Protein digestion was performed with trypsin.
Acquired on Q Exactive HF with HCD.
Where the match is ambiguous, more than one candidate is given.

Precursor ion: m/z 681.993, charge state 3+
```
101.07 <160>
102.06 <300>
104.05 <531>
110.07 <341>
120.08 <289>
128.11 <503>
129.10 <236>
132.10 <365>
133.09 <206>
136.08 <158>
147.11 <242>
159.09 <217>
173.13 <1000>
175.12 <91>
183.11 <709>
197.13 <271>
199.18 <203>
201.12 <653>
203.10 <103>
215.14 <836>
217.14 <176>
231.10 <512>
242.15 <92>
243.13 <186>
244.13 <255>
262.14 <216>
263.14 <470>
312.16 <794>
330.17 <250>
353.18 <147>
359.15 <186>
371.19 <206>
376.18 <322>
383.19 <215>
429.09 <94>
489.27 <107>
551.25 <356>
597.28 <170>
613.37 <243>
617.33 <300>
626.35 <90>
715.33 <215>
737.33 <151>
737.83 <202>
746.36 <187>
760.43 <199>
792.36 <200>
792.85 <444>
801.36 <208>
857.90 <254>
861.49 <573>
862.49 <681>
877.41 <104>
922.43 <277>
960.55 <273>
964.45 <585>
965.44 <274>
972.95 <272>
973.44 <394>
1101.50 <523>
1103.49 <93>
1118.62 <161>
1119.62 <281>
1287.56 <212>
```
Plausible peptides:
  VTEIQWWHSMEGALNDK, 99%
Mods: none | Molecular formula: C91H134N24O28S | Backbone bonds with an ion: 14 of 16 | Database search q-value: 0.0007 | Precursor neutral mass: 2042.957 Da | Order not shown by the fragments: G12-A13
What each peak is:
101.07,immonium Q
102.06,immonium E
104.05,immonium M
110.07,immonium H
129.10,y1-H2O
147.11,y1
159.09,immonium W
173.13,a2
183.11,b2-H2O
201.12,b2
203.10,int(TE-CO)
215.14,int(EI-CO)
231.10,int(TE)
242.15,int(IQ)
243.13,int(EI)
244.13,y2-H2O
262.14,y2
312.16,b3-H2O
330.17,b3
359.15,y3-NH3
371.19,int(EIQ)
376.18,y3
489.27,y4
551.25,y10^2
617.33,y6
737.33,y12^2
737.83,y12^2 13C
746.36,y7
792.36,y13-H2O^2
792.85,y13-NH3^2
801.36,y13^2
857.90,y14^2
877.41,y8
922.43,y15^2
964.45,y9
972.95,y16^2
973.44,y16^2 13C
1101.50,y10